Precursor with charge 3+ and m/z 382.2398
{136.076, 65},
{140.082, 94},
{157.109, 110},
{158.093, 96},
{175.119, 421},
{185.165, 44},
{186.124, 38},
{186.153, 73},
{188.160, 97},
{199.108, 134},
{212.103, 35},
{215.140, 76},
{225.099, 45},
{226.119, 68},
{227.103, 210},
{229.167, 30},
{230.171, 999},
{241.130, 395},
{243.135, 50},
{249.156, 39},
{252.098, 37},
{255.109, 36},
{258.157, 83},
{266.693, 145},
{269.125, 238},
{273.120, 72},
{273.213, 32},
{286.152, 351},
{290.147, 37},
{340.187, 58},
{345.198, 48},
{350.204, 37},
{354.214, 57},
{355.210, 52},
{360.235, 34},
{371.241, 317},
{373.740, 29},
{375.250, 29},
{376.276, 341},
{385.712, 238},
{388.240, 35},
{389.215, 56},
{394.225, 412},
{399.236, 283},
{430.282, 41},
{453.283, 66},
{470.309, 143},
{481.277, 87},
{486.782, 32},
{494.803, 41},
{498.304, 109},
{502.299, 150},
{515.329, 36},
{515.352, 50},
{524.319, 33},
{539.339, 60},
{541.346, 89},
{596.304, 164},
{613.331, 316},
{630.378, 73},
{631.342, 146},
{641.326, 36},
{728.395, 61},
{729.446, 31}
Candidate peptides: {"REIVDRK[TMT6plex]": 0.50, "RELVDRK[TMT6plex]": 0.50}
The I/L forms fit the peaks equally well.
Peak assignments for the first candidate: y1 376.276, y2(2+) 266.693, y4(2+) 373.740, y5(2+) 430.282, y6(2+) 494.803, b2 286.152, b3 399.236, b4 498.304, b5 613.331, y2-NH3 515.352, y3-NH3 630.378, y4-NH3 729.446, b2-NH3 269.125, b4-NH3 481.277, b5-NH3 596.304, a2 258.157, a3 371.241, a4 470.309, tag ion 230.171

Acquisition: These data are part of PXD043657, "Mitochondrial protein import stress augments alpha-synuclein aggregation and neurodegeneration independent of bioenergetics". Organism: Mus musculus. Sample details: material: spinal cord, Triton X-100 insoluble fraction; extract: 0.5% Triton X-100 insoluble fraction. The digesting enzyme was trypsin. Acquisition was done on Orbitrap Fusion Lumos.